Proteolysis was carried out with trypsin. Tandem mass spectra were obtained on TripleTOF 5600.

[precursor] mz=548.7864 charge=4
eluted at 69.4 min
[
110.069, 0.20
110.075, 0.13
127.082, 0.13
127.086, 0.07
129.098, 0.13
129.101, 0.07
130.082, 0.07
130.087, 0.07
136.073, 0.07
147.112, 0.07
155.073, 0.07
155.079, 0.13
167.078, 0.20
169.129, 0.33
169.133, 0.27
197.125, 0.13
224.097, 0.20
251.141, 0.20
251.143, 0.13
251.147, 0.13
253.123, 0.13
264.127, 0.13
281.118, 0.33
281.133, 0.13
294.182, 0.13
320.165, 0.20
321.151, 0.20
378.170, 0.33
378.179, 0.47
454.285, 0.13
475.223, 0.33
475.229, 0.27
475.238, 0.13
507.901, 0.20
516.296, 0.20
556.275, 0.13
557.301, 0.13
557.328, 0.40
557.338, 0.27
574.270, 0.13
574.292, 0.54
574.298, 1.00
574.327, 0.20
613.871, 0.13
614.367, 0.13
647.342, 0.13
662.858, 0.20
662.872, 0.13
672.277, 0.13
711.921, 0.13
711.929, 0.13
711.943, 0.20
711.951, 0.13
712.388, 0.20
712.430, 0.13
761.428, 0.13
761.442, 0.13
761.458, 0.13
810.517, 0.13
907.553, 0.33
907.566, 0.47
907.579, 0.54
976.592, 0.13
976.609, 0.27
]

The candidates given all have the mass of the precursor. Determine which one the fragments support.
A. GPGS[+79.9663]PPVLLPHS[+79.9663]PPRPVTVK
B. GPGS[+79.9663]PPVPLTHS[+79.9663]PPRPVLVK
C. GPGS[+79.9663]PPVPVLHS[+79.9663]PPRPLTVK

Candidate C.

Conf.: secure
What each peak is: b7-H3PO4 at 574.298 | b5-H3PO4 at 378.179 | y8 at 907.566 | y10-H3PO4 2+ at 557.328 | b4-H3PO4 at 281.118 | b6-H3PO4 at 475.229 | Imm-H at 110.069 | y11 2+ at 662.858 | y12 2+ at 712.388 | b2 at 155.079 | y8 2+ at 454.285 | y11-H3PO4 2+ at 613.871 | y11-H3PO4 2+ 13C at 614.367 | b7 at 672.277 | y13-H3PO4 2+ at 711.929 | y14-H3PO4 2+ at 761.458 | y7 at 810.517 | y9-H3PO4 at 976.592 | a2 at 127.086 | y1-H2O at 129.101 | y1-NH3 at 130.087 | y1 at 147.112